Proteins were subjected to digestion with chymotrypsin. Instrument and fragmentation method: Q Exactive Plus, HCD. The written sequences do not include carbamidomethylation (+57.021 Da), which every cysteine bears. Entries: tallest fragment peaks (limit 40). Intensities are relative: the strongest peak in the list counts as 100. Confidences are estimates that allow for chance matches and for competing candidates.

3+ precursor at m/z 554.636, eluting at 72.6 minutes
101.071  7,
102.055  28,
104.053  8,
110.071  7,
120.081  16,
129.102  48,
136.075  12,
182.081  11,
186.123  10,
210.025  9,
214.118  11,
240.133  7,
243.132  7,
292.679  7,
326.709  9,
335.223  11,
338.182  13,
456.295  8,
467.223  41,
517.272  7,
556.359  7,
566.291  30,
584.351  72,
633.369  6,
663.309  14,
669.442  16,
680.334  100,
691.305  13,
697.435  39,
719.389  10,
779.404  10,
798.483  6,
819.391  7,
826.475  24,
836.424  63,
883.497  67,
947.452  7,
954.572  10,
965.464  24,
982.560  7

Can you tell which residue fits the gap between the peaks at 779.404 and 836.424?
The distance between the peaks is 57.020, which fits the residue mass of glycine (G), 57.021.

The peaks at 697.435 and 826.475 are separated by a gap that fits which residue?
Between the peaks lies a gap of 129.040, matching glutamate (E), for which the residue mass is 129.043.

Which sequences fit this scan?
1) VRLSQLEGVNVERY (near certain, 99%)

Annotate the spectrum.
680.334 y5 | 584.351 b5 | 883.497 b8 | 836.424 y7 | 467.223 y3 | 697.435 b6 | 566.291 y4 | 102.055 immonium E | 826.475 b7 | 965.464 y8 | 120.081 b2-NH3++ | 669.442 a6 | 663.309 y5-NH3 | 338.182 y2 | 136.075 immonium Y | 214.118 internal-VN | 182.081 y1 | 779.404 y6 | 954.572 a9 | 186.123 internal-VN-CO | 456.295 b4 | 101.071 immonium Q | 243.132 internal-LE | 819.391 y7-NH3 | 292.679 b5++ | 982.560 b9 | 556.359 a5 | 947.452 y8-H2O | 798.483 a7

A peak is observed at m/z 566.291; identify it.
That peak, m/z 566.291, is y4: the last 4 residues (VERY), charge 1+.

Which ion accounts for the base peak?
Identity of m/z 680.334: y5 - the last 5 residues (NVERY), charge 1+.